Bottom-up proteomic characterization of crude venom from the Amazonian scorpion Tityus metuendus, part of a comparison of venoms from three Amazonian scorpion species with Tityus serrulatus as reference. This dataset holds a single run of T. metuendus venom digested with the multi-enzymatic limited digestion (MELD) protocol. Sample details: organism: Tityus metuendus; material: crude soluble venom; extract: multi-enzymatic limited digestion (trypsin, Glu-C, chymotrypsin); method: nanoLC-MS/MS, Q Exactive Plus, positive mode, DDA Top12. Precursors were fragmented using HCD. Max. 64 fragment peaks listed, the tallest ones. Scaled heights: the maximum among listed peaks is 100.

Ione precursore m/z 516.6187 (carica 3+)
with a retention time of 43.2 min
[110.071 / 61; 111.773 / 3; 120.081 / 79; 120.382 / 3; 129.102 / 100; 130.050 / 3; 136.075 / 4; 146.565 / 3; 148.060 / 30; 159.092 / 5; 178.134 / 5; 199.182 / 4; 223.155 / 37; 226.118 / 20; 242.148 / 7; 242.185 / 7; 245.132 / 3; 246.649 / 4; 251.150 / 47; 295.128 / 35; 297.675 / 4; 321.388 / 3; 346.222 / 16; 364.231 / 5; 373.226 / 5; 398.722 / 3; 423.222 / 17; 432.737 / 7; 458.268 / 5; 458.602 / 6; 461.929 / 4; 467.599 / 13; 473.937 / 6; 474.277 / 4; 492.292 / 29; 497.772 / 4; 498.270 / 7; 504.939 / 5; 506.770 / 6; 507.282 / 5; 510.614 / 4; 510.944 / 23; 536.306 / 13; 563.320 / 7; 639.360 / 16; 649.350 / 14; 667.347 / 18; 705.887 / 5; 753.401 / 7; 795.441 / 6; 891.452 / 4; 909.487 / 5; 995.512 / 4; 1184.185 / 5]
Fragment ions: 148.060 is y1; 295.128 is y2; 423.222 is y3; 536.306 is y4; 667.347 is y5; 795.441 is y6; 909.487 is y7; 649.350 is y10++; 705.887 is y11++; 251.150 is b2; 364.231 is b3; 492.292 is b4; 246.649 is b4++; 639.360 is b5; 753.401 is b6; 506.770 is b8++; 563.320 is b9++; 130.050 is y1-H2O; 346.222 is b3-H2O; 474.277 is b4-H2O; 432.737 is b7-NH3++; 995.512 is b8-NH3; 497.772 is b8-H2O++; 223.155 is a2; 510.614 is prec-H2O+++; 510.944 is prec-NH3+++; 242.148 is int. LQ; 242.185 is int. IK; 245.132 is int. MI; 373.226 is int. KMI; 110.071 is H immonium; 120.081 is F immonium
Candidate peptides: {"HLLQFNKMIKFE": "50%", "HLLQFNKMLKFE": "50%"}
I/L variants: identical fragment masses.